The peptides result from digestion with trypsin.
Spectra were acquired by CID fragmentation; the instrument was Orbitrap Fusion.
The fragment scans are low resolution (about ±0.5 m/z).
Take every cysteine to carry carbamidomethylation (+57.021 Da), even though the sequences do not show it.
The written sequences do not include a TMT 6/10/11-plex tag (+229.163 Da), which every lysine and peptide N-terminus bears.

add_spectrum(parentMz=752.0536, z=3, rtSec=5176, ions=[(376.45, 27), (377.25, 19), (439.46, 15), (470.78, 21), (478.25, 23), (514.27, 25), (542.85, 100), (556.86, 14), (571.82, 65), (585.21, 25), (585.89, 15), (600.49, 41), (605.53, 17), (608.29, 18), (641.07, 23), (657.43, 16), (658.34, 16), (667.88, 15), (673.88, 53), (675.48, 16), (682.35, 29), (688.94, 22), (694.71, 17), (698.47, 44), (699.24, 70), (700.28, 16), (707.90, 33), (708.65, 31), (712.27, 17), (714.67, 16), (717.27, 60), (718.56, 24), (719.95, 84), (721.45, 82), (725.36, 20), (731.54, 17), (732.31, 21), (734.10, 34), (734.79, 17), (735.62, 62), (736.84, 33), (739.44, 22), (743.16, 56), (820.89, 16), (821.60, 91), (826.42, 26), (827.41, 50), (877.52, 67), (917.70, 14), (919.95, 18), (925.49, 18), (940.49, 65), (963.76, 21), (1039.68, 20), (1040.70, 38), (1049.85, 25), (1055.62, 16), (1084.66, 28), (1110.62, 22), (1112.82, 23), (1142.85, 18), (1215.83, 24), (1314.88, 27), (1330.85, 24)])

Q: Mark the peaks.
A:
699.24  y6
940.49  y8
827.41  y7
698.47  b4
1040.70  b16++
682.35  y6-NH3
1084.66  b7
1314.88  b9
826.42  b5 or y14-H2O++
585.21  b3
514.27  y4
1215.83  b8
470.78  y8++
963.76  y16++
1039.68  y9
608.29  b8++
700.28  y6 isotope
714.67  b10++ or y12++
585.89  y10++

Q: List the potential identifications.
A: VQQLQEEMVLQGQHSDR
Posterior probability: 0.99

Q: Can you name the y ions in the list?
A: y4, y6, y7, y8, y9, y10 and y16.

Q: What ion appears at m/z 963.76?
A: The peak at m/z 963.76 is assigned to y16++, which represents the last 16 residues (QQLQEEMVLQGQHSDR), charge 2+.